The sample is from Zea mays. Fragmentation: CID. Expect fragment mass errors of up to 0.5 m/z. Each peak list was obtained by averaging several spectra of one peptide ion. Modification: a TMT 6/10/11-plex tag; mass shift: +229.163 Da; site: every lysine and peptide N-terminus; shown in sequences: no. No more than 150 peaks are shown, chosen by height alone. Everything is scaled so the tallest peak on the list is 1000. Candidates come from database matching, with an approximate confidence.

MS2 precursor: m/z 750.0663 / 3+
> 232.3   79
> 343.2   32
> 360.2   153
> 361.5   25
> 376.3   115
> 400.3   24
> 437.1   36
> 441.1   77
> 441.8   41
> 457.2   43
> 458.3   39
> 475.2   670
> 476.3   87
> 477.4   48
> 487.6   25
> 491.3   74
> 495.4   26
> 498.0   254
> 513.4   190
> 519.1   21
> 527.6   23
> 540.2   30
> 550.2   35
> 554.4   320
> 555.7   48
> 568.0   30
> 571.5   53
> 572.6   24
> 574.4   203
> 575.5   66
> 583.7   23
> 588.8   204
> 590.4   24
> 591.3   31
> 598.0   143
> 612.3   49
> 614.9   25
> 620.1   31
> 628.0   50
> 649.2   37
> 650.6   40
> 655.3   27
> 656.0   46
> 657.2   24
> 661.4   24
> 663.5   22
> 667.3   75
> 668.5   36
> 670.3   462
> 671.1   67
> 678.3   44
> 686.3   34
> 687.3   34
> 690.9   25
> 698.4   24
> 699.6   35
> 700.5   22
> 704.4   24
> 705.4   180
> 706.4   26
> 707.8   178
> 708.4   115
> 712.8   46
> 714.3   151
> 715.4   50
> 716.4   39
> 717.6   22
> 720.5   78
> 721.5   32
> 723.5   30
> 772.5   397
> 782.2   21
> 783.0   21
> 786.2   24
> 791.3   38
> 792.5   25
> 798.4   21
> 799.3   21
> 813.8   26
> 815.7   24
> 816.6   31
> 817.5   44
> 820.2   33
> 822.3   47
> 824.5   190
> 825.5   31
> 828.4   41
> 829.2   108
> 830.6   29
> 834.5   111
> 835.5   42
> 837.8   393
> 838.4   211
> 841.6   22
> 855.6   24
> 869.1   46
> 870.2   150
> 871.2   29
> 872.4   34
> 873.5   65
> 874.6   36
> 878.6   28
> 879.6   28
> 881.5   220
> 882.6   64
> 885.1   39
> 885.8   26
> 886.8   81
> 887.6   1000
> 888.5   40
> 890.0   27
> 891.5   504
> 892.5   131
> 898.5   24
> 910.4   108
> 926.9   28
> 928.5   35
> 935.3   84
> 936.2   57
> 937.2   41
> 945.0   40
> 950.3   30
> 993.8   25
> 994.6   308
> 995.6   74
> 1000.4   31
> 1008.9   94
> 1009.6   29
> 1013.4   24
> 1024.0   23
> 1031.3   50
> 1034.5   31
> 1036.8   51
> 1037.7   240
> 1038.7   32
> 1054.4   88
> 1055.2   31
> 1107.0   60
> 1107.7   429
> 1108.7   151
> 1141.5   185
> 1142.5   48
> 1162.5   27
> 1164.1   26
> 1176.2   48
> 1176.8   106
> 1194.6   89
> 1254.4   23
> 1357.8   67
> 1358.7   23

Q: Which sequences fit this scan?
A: LGLPDVGLISYGEMVDQGR
Estimated probability: 99%

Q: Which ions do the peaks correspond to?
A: {"887.6": "b15 2+", "475.2": "y4", "891.5": "y8", "670.3": "b11-H2O 2+", "1107.7": "b9", "772.5": "b13 2+", "837.8": "b14 2+", "554.4": "b9 2+", "994.6": "b8", "498.0": "b8 2+", "1037.7": "b18 2+", "881.5": "b7", "588.8": "b10-H2O 2+", "574.4": "y5", "513.4": "b3", "824.5": "b6", "1141.5": "y10", "705.4": "y6", "707.8": "b12 2+", "360.2": "y3", "1108.7": "b9 isotope", "598.0": "b10 2+", "892.5": "y8 isotope", "834.5": "y7", "829.2": "b14-H2O 2+", "1176.8": "b10-H2O", "1008.9": "b17 2+", "1194.6": "b10", "1054.4": "y9", "476.3": "y4 isotope", "995.6": "b8 isotope", "1357.8": "b11", "575.5": "y5 isotope", "882.6": "b7 isotope", "1142.5": "y10 isotope", "457.2": "y4-H2O", "835.5": "y7 isotope", "343.2": "b1", "825.5": "b6 isotope", "1055.2": "y9 isotope", "706.4": "y6 isotope", "400.3": "b2", "1358.7": "b11 isotope"}

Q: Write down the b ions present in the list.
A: b1, b2, b3, b6, b7, b8, b9, b10, b11, b12, b13, b14, b15, b17 and b18.

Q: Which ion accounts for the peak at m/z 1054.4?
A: The signal at m/z 1054.4 is annotated y9: the last 9 residues (YGEMVDQGR), charge 1+.

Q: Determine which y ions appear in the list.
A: y3, y4, y5, y6, y7, y8, y9 and y10.